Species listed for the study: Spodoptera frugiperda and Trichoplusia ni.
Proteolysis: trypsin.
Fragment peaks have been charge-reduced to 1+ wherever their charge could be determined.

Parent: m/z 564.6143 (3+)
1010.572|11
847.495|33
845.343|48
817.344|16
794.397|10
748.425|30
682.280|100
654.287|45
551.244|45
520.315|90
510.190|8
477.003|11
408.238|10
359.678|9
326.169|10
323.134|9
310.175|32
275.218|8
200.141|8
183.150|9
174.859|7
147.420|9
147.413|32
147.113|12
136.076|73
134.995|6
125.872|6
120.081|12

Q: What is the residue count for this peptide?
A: 13 residues.

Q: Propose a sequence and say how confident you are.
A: RSFC(+57.02)MYVLDPIYK (prob. 99%)

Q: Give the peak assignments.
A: 120.081 (immonium F); 136.076 (immonium Y); 147.113 (y1); 310.175 (y2); 326.169 (int LDP); 520.315 (y4); 551.244 (b4); 654.287 (a5); 682.280 (b5); 748.425 (y6); 817.344 (a6); 845.343 (b6); 847.495 (y7); 1010.572 (y8)